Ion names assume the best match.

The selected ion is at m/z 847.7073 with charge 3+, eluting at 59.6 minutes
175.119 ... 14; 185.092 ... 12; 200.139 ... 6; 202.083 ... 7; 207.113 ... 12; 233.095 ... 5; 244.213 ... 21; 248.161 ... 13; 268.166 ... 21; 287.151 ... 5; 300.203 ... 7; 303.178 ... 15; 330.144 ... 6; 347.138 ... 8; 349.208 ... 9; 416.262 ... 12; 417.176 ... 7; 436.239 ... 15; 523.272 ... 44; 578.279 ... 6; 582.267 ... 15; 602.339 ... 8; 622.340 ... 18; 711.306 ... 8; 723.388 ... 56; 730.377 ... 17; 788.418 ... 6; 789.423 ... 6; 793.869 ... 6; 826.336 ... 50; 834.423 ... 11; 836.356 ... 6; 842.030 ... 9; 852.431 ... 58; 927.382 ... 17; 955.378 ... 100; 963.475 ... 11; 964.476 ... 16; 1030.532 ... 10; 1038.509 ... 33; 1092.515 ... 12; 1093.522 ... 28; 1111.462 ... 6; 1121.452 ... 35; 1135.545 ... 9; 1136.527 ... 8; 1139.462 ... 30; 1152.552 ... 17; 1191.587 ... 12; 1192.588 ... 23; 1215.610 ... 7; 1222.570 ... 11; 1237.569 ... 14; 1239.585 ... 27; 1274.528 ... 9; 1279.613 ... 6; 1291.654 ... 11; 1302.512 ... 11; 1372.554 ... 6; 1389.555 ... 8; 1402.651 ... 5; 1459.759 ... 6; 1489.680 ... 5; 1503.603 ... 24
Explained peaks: {"248.16": "y2", "349.21": "y3", "436.24": "y4", "523.27": "y5", "622.34": "y6", "723.39": "y7", "852.43": "y8", "1038.51": "y9", "1152.55": "y10", "1239.59": "y11", "1402.65": "y12", "1489.68": "y13", "793.87": "y14++", "582.27": "b4", "711.31": "b5", "826.34": "b6", "955.38": "b7", "1139.46": "b9", "1389.56": "b11", "1503.60": "b12", "834.42": "y8-H2O", "287.15": "b2-NH3", "1121.45": "b9-H2O", "927.38": "a7", "1111.46": "a9", "842.03": "precursor-NH3+++", "185.09": "int(PS)", "202.08": "int(SN)", "417.18": "int(WET)"}
Candidates:
* FRYDEDEPSYSNWETVSSTTK	0.99
Mods: none
Precursor mass error: +0.8 ppm
Bond coverage: 16 of 20
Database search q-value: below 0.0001
Stretches of unproven order: F1-D4, T20-K21
Likely interfering peptide: AAAGGSGQGTM[Oxidation]WWIQR, 2+, precursor 846.90. Ions: y1 175.12, y2 303.18, y3 416.26, y4 602.34, y5 788.42, y8 1093.52

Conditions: The sample was obtained from Entamoeba histolytica HM-1:IMSS. Sample conditions: strain: HM-1:IMSS; material: trophozoites; genotype: empty vector (pEhEx-HA mock); treatment: DSP crosslinking; medium: BIS medium; extract: anti-HA co-immunoprecipitation eluate. Protein digestion was performed with trypsin. The experiment used Orbitrap Fusion Lumos as its mass spectrometer.